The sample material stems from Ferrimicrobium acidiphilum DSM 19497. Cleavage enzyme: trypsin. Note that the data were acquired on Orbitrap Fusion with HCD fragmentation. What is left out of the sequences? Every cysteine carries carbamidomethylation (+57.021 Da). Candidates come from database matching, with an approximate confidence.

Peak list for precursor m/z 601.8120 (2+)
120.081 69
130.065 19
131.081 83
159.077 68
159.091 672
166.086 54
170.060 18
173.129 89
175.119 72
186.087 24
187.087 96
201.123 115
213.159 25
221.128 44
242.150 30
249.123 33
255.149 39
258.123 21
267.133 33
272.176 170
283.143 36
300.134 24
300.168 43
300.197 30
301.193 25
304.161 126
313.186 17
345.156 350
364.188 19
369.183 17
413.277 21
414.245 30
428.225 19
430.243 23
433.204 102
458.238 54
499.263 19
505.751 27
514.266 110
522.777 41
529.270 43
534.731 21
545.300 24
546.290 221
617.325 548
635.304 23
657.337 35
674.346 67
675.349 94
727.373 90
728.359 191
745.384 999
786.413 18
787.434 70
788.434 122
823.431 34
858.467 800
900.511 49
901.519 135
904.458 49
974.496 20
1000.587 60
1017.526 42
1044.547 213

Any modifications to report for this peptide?
No, none to report.

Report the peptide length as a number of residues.
10 amino acid residues.

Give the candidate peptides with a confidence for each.
SAWLQALEER
Conf.: firm

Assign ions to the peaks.
- 745.384: y6
- 858.467: y7
- 159.091: immonium W
- 617.325: y5
- 345.156: b3
- 546.290: y4
- 1044.547: y8
- 728.359: y6-NH3
- 272.176: WL-CO internal
- 304.161: y2
- 514.266: y8-NH3²⁺
- 433.204: y3
- 727.373: y6-H2O
- 131.081: a2
- 175.119: y1
- 159.077: b2
- 458.238: b4
- 300.168: WL internal
- 522.777: y8²⁺
- 657.337: b6
- 242.150: LQ internal
- 430.243: a4
- 258.123: AW internal
- 364.188: y6-H2O²⁺
- 499.263: AWLQ internal
- 313.186: LQA internal
Probable second peptide in the scan: SLVLLEEQLR, charge 2, m/z 600.35; its peaks: b2 201.123, b4 413.277, y4 545.300, y5 674.346, y6 787.434, y7 900.511